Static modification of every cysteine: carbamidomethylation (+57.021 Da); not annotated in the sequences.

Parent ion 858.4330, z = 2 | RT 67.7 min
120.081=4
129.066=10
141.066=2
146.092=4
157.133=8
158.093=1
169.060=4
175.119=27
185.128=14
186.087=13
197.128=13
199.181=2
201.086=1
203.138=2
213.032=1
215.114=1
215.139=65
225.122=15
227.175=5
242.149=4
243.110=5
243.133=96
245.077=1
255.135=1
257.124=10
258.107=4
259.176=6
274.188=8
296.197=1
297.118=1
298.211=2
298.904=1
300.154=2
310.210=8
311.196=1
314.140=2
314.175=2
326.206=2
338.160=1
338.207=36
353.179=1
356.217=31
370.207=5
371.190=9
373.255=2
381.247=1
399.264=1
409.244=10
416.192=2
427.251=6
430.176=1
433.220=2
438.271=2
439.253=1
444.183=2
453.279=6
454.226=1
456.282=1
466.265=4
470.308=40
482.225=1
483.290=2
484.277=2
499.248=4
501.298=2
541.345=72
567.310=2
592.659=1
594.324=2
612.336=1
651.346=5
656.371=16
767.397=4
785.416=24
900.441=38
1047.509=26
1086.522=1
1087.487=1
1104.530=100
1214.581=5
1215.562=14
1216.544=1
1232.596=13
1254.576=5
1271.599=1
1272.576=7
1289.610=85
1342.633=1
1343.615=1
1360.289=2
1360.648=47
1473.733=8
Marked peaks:
y1	175.12
y2	274.19
y3	373.26
y4	470.31
y5	541.35
y6	656.37
y7	785.42
y8	900.44
y9	1047.51
y10	1104.53
y11	1232.60
y12	1289.61
y13	1360.65
y14	1473.73
b2	243.13
b3	356.22
b4	427.25
b5	484.28
b6	612.34
b13	1343.62
y1-NH3	158.09
y4-NH3	453.28
y7-H2O	767.40
y10-H2O	1086.52
y11-H2O	1214.58
y11-NH3	1215.56
y12-H2O	1271.60
y12-NH3	1272.58
y13-H2O	1342.63
b2-H2O	225.12
b3-H2O	338.21
b4-H2O	409.24
b5-H2O	466.27
b6-H2O	594.32
b7-H2O	651.35
a2	215.14
a5	456.28
int(AG)	129.07
int(LA-CO)	157.13
int(LA)	185.13
int(GQ)	186.09
int(PV)	197.13
int(LL-CO)	199.18
int(LL)	227.18
int(LAG)	242.15
int(GQG)	243.11
int(DE)	245.08
int(AGQ)	257.12
int(PVV)	296.20
int(LLA)	298.21
int(LAGQ)	370.21
immonium F	120.08
Peptide call: ELLAGQGFDEDAPVVR
Reliability: almost certain, 99%
Molecular formula: C75H118N20O26; Matched intensity: 91%; Backbone bonds with an ion: 14 of 15; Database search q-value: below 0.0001; Protein: Elongation factor Tu (tuf, A0ACD4B3X4); Location: 159-174; Precursor neutral mass: 1714.851 Da; Residues whose order the peaks leave open: E1-L2

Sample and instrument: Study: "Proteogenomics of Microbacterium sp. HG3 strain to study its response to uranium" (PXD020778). The sample was taken from Microbacterium sp. Sample details: strain: HG3. The sample was digested using trypsin. Instrument used: Q Exactive HF.